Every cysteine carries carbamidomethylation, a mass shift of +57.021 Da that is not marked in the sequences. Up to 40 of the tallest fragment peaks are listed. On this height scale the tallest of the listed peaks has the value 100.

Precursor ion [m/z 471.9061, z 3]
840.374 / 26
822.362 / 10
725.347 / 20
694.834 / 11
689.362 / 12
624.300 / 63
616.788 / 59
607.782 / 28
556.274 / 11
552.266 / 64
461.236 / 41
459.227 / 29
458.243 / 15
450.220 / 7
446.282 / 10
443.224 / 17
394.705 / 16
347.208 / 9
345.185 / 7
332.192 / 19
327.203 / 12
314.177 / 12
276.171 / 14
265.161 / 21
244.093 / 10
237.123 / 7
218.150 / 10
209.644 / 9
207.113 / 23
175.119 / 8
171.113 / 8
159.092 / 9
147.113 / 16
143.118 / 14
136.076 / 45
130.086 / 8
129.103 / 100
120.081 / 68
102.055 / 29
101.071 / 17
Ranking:
1. FKAVQDTYENAK | 99%
PTMs: none; Elemental formula: C63H96N16O21; Precursor mass error: +2.0 ppm; Matched intensity: 62%; Backbone bonds with an ion: 9 of 11; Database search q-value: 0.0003; Observed mass: 1412.696 Da; Cleavage: one end was not made by the enzyme
Identified fragments: 101.07 imm(Q), 102.06 imm(E), 120.08 imm(F), 129.10 y1-18, 130.09 y1-17, 136.08 imm(Y), 143.12 int. AV-28, 147.11 y1, 171.11 int. AV, 218.15 y2, 244.09 int. QD, 276.17 b2, 332.19 y3, 345.19 b6^2, 347.21 b3, 443.22 y4-18, 461.24 y4, 624.30 y5, 689.36 b6, 725.35 y6, 822.36 y7-18, 840.37 y7

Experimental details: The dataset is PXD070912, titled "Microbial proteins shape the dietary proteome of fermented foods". Proteins were proteolysed with trypsin. Acquired on Orbitrap Exploris 480 with HCD.